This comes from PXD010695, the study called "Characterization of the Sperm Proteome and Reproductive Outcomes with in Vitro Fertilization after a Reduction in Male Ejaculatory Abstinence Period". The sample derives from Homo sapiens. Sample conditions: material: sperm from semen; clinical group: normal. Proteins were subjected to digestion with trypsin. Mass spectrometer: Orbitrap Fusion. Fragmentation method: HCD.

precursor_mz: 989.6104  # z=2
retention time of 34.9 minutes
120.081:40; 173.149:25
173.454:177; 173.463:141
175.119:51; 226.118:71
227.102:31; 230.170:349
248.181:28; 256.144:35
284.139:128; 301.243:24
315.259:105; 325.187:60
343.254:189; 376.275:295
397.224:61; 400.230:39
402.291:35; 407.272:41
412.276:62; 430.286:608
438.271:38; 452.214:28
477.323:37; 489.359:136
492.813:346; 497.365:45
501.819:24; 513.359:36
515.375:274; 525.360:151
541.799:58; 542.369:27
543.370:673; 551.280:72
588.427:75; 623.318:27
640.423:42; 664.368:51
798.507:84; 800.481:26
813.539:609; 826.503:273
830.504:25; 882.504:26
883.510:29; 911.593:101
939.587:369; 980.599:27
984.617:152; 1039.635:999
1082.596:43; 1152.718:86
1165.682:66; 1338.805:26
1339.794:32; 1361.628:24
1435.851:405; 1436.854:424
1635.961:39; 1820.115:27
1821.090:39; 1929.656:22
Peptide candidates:
1) (tmt)-ISIPWIPEPQVIK(tmt) 99%
Mods: a TMT 6/10/11-plex tag on the N-terminus and a TMT 6/10/11-plex tag on K13 | Theoretical neutral mass: 1977.2069 Da | Explained intensity: 82% | Cleavages seen: 10 of 12
Peak labels: 226.118 = int. PQ; 227.102 = int. PE; 230.170 = intact tag; 256.144 = int. PW-CO; 284.139 = int. PW; 315.259 = a1; 325.187 = int. PQV; 343.254 = b1; 376.275 = y1; 397.224 = int. IPW; 402.291 = a2; 412.276 = b2-H2O; 430.286 = b2; 438.271 = int. PQVI; 452.214 = int. PEPQ; 489.359 = y2; 515.375 = a3; 525.360 = b3-H2O; 543.370 = b3; 551.280 = int. PEPQV; 588.427 = y3; 623.318 = int. PWIPE; 640.423 = b4; 664.368 = int. PEPQVI; 798.507 = a5; 813.539 = y5; 826.503 = b5; 911.593 = a6; 939.587 = b6; 980.599 = parent-H2O^2; 1039.635 = y7; 1152.718 = y8; 1165.682 = b8; 1338.805 = y9; 1435.851 = y10; 1436.854 = y10 isotope; 1635.961 = y12